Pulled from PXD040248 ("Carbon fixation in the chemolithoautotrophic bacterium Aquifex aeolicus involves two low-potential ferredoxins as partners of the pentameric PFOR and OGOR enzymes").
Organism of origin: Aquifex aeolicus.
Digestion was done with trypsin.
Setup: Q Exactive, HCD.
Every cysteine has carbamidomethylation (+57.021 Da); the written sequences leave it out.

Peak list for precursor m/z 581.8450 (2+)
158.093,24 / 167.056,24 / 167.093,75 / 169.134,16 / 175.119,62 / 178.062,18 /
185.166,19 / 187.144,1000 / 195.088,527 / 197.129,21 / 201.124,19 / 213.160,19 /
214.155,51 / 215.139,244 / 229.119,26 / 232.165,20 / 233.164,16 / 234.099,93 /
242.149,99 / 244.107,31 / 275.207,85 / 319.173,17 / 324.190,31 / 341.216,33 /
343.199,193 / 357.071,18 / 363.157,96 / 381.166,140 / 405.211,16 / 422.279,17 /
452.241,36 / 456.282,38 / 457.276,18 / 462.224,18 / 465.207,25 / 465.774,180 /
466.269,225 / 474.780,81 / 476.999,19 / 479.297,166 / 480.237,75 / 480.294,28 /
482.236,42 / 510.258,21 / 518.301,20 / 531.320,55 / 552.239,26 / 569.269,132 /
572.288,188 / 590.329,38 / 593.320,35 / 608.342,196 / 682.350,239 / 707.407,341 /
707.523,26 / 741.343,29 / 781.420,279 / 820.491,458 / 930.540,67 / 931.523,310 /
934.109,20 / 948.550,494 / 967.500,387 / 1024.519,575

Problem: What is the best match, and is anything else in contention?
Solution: TLQLVEGFKK (99%)

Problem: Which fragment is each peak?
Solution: 187.144: a2, 948.550: y8, 820.491: y7, 707.407: y6, 931.523: y8-NH3, 215.139: b2, 466.269: y8-NH3²⁺, 608.342: y5, 343.199: b3, 465.774: y8-H2O²⁺, 479.297: y4, 242.149: LQ internal, 275.207: y2, 474.780: y8²⁺, 930.540: y8-H2O, 531.320: y9²⁺, 214.155: LQ-CO internal, 456.282: b4, 590.329: y5-H2O, 341.216: QLV internal, 229.119: VE internal, 197.129: b2-H2O, 201.124: VE-CO internal, 185.166: LV-CO internal, 213.160: LV internal, 422.279: y3
Apparently also in the isolation window: HGWVLSYGSR [z=2] - 175.119: y1, 195.088: b2, 319.173: y3, 381.166: b3, 480.237: b4, 482.236: y4, 569.269: y5, 593.320: b5, 682.350: y6, 781.420: y7, 967.500: y8, 1024.519: y9